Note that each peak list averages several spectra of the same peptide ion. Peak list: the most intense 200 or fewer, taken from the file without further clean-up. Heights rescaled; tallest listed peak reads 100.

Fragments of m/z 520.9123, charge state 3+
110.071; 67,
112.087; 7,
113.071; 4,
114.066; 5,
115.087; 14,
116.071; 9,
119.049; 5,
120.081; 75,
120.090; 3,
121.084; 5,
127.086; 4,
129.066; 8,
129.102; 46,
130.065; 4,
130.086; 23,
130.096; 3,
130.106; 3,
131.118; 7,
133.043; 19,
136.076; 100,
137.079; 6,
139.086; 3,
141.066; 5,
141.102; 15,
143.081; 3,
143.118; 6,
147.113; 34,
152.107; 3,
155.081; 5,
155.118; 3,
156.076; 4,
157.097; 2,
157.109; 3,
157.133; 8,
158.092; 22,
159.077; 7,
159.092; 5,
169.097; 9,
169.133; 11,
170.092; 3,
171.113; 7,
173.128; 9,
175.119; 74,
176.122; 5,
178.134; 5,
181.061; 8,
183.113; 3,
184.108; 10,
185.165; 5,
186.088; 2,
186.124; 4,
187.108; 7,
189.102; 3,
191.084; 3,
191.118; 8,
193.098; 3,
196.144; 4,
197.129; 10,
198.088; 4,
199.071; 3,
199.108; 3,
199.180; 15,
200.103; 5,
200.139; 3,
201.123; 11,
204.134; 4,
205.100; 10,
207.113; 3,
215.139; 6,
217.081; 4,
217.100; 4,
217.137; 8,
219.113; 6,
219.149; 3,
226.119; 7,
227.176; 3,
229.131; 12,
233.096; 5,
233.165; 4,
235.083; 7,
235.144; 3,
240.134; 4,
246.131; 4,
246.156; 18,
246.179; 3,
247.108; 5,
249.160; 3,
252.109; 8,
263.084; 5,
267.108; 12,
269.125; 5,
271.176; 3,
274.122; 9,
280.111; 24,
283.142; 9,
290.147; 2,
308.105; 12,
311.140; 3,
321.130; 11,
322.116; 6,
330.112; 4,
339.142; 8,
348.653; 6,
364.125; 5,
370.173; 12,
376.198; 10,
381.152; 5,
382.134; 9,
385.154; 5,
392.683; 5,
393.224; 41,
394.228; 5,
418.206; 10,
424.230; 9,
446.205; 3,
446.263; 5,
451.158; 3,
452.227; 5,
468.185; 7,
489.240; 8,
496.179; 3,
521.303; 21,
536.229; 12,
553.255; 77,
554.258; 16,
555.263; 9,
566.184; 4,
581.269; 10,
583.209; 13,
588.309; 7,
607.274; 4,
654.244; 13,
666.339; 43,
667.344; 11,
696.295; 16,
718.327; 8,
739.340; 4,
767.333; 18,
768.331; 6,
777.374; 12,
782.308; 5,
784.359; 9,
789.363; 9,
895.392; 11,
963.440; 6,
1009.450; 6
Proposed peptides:
1. LSNHEDAQLC(cam)FAR - 99%
Modifications: carbamidomethylation on C10 | Chemical formula: C65H101N21O22S | Monoisotopic mass: 1559.7151 Da | Share of listed intensity explained: 52%
Ion assignments: 110.071 imm. H, 112.087 imm. R-NH3, 120.081 imm. F, 121.084 imm. F isotope, 133.043 imm. C(cam), 157.109 y1-H2O+, 158.092 y1-NH3+, 173.128 a2+, 175.119 y1+, 176.122 y1+ isotope, 183.113 b2-H2O+, 191.118 internal-FA-CO, 200.103 internal-AQ, 201.123 b2+, 219.113 internal-FA, 229.131 y2-NH3+, 246.131 internal-LC(cam)-CO, 246.156 y2+, 252.109 internal-NH, 267.108 internal-HE, 274.122 internal-LC(cam), 280.111 internal-C(cam)F-CO, 308.105 internal-C(cam)F, 321.130 internal-SNH-H2O, 339.142 internal-SNH, 348.653 b6++, 364.125 internal-HED-H2O, 376.198 y3-NH3+, 381.152 internal-NHE, 382.134 internal-HED, 393.224 y3+, 394.228 y3+ isotope, 424.230 a4+, 452.227 b4+, 468.185 internal-SNHE, 496.179 internal-NHED, 536.229 y4-NH3+, 553.255 y4+, 554.258 y4+ isotope, 555.263 y4+ 2nd isotope, 581.269 b5+, 666.339 y5+, 667.344 y5+ isotope, 696.295 b6+, 739.340 a7+, 767.333 b7+, 768.331 b7+ isotope, 777.374 y6-NH3+, 895.392 b8+, 963.440 y8-NH3+

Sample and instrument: Sample: Escherichia coli. For these spectra the fragmentation method was HCD.